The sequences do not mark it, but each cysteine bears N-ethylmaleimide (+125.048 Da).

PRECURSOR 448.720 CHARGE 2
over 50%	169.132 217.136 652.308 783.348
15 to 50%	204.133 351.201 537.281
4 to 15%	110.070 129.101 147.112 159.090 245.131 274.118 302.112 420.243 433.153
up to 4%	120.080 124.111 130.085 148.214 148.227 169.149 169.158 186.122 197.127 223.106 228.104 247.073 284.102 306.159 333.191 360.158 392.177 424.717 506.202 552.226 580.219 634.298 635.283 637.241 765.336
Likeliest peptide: LMDWFGK (confident, 99%)
Formula: C43H61N9O10S
Cleavages seen: 6 of 6
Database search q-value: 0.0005
Fragment matches: 120.08 = imm(F); 129.10 = y1-H2O; 130.09 = y1-NH3; 147.11 = y1; 159.09 = imm(W); 186.12 = y2-H2O; 204.13 = y2; 217.14 = a2; 245.13 = b2; 247.07 = int. MD; 274.12 = int. DW-CO; 302.11 = int. DW; 333.19 = y3-H2O; 351.20 = y3; 360.16 = b3; 392.18 = y6^2; 433.15 = int. MDW; 506.20 = int. DWFG; 537.28 = y4; 580.22 = int. MDWF; 634.30 = y5-H2O; 635.28 = y5-NH3; 652.31 = y5; 765.34 = y6-H2O; 783.35 = y6

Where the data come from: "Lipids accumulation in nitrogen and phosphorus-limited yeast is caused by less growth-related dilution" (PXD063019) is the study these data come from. Species in the dataset: Yarrowia lipolytica and Rhodotorula toruloides. Sample conditions: strain: IFO0880; material: cells; method: label-free data-dependent acquisition, Orbitrap Fusion Lumos. Digestion: trypsin. Fragmentation mode: HCD.